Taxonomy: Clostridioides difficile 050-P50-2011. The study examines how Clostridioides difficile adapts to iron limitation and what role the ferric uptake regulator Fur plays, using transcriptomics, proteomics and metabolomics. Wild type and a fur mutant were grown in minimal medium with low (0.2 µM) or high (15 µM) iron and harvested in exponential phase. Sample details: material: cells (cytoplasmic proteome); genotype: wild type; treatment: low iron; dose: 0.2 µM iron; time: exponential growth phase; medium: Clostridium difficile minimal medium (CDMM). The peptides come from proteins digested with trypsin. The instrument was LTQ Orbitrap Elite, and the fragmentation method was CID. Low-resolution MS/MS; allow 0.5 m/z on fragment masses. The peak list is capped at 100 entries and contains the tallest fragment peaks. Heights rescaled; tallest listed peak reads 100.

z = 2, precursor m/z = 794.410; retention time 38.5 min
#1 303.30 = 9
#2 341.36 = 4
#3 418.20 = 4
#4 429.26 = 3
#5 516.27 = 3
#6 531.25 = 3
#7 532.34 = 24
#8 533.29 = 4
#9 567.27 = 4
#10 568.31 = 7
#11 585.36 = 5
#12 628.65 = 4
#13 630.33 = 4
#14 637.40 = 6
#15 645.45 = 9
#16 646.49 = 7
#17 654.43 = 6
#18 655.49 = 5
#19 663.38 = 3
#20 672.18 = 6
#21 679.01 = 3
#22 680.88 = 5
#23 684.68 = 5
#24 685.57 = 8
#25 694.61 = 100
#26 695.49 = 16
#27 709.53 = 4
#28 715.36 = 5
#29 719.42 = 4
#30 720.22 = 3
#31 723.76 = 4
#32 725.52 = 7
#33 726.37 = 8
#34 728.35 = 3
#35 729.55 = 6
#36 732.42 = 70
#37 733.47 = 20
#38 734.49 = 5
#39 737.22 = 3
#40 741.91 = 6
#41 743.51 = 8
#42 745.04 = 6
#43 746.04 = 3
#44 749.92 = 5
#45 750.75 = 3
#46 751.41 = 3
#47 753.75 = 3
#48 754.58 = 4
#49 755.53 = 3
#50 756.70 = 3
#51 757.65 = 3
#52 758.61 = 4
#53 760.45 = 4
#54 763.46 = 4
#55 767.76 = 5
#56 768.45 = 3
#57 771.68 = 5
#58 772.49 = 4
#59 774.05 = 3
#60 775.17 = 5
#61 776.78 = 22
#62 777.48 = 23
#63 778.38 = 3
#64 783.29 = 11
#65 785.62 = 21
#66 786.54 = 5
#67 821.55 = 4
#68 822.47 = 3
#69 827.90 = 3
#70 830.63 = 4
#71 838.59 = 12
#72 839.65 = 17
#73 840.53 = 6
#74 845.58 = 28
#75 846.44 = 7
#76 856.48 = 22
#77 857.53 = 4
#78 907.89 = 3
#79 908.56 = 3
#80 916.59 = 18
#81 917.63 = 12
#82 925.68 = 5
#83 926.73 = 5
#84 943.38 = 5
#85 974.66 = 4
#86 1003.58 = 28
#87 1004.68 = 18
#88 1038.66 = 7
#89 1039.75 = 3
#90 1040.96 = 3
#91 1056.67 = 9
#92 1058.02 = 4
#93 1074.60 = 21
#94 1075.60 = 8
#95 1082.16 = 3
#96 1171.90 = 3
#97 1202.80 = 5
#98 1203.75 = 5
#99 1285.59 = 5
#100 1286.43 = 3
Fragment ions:
ion	m/z
y2	303.30
y3	418.20
y4	532.34
y5	645.45
y6	732.42
y7	845.58
y8	916.59
y9	1003.58
y10	1074.60
y11	1202.80
b6	585.36
b8	743.51
b9	856.48
b11	1056.67
b6-NH3	568.31
b7-H2O	654.43
b8-H2O	725.52
b9-H2O	838.59
b11-H2O	1038.66
parent-H2O^2	785.62
y4 iso1	533.29
y6 iso1	733.47
y7 iso1	846.44
b9 iso1	857.53
y8 iso1	917.63
y9 iso1	1004.68
b11-H2O iso1	1039.75
y10 iso1	1075.60
Interpretation: LNSAQASAISINDQR
Conf.: confident, 99%
PTMs: none | Molecular formula: C64H110N22O25 | Monoisotopic mass: 1586.8012 Da | Bonds covered: 10 of 14 | Observed mass: 1586.805 Da | Residues the ladder does not order: L1-A4, Q14-R15